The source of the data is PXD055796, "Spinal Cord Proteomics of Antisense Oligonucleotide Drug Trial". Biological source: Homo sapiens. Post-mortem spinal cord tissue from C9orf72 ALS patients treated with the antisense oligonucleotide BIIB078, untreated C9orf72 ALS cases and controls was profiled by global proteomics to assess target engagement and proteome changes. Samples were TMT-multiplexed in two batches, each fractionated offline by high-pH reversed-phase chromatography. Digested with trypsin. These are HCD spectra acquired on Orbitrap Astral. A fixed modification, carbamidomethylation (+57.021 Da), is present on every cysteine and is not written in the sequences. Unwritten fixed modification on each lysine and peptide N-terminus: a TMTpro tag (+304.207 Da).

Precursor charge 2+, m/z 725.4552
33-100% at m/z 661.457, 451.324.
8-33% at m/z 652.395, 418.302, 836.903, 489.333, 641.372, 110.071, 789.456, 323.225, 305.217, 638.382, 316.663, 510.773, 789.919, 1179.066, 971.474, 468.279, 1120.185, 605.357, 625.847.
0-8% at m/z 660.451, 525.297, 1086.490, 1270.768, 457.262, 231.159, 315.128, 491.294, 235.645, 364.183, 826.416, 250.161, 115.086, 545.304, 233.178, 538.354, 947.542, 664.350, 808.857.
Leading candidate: LAYHPLK
Posterior probability: 80%
Close rivals: none found
Marked peaks: imm H (110.071) | b(1) (418.302) | y(1) (451.324) | b(2) (489.333) | b(6)-H2O^2 (491.294) | b(3) (652.395) | y(3) (661.457) | b(4) (789.456)